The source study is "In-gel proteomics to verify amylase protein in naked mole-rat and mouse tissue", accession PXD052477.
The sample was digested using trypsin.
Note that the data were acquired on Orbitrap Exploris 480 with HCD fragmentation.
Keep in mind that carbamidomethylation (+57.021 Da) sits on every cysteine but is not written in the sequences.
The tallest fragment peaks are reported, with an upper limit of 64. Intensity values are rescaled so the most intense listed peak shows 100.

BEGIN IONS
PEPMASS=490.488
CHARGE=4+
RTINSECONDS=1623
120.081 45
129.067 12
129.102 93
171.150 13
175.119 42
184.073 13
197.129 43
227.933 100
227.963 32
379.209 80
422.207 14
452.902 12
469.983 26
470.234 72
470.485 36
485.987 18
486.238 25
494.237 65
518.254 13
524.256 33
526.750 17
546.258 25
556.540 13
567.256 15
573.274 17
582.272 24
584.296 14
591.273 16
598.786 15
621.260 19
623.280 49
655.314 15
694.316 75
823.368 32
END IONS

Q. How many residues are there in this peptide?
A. 17 residues long.

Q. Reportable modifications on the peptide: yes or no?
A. Modified: yes (oxidation on M3).

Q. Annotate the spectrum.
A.
ion	m/z
y1	175.12
y3	379.21
y4	494.24
y5	623.28
y6	694.32
y7	823.37
y9++	526.75
y10++	591.27
y11++	655.31
y12+++	486.24
y14+++	524.26
y15+++	573.27
y10-H2O++	582.27
p-H2O++++	485.99
immonium F	120.08

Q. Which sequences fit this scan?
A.
#1 QIM(ox)GGFKETKEAEDGFR | 99%